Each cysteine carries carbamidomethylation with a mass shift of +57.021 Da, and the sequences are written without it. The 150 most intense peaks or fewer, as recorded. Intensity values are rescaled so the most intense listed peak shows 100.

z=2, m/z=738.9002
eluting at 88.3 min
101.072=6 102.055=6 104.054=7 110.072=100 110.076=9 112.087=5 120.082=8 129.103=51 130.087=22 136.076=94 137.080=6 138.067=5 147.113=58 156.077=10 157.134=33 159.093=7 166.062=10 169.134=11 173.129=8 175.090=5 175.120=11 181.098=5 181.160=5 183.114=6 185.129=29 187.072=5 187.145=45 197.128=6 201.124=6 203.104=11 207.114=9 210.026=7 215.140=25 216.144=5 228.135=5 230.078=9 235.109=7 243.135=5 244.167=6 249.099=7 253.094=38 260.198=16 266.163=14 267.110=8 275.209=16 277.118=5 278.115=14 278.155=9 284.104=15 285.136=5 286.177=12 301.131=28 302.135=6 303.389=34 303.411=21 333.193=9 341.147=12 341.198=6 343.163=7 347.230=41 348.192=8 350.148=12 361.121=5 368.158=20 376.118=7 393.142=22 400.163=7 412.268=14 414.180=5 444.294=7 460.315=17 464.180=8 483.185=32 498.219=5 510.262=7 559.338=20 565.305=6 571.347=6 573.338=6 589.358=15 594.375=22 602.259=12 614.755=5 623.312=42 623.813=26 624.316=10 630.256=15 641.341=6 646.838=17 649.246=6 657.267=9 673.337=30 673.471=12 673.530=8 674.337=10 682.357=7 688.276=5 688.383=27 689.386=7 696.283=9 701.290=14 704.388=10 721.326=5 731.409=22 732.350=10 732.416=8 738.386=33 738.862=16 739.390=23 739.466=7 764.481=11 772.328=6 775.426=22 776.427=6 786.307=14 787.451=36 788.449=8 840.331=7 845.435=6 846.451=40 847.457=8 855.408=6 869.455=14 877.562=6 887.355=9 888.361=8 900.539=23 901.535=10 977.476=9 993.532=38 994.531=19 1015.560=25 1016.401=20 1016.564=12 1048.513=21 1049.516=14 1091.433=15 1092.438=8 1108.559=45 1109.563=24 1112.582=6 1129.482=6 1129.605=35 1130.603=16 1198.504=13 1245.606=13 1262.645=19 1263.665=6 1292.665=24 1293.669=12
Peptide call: LAYNDLVEFHKK (99%)
Formula: C69H105N17O19
Backbone bonds with an ion: 11 of 11
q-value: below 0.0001
Source protein: Presequence protease, mitochondrial (CG3107, Q9V9E3)
Position in protein: 269-280
Observed mass: 1475.786 Da
Peak labels: y1 (147.113); y2 (275.209); y3 (412.268); y4 (559.338); y5 (688.383); y6 (787.451); y7 (900.539); y8 (1015.560); y9 (1129.605); y9²⁺ (565.305); y10 (1292.665); y10²⁺ (646.838); y11²⁺ (682.357); b2 (185.129); b3 (348.192); y1-H2O (129.103); y1-NH3 (130.087); y9-NH3 (1112.582); a2 (157.134); int. NDL (343.163); int. YND (393.142); int. EFH (414.180); int. AYND (464.180); E immonium (102.055); H immonium (110.072); F immonium (120.082); Y immonium (136.076); Y immonium+i (137.080); y5+i (689.386); y6+i (788.449); y7+i (901.535); y8+i (1016.564); y9+i (1130.603); y10+i (1293.669)
Probable second peptide in the scan: TEHDFAADEISLK (2+), giving y2 (260.198); y3 (347.230); b3 (368.158); y4 (460.315); b4 (483.185); y5 (589.358); b5 (630.256); b6 (701.290); y6 (704.388); b7 (772.328); y7 (775.426); b8 (887.355); y9 (993.532); b9 (1016.401); y10 (1108.559); b10 (1129.482)

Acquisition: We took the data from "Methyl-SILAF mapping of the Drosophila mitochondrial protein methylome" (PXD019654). The sample originates from Drosophila melanogaster. Proteolytic enzyme: trypsin. The experiment used HCD for fragmentation.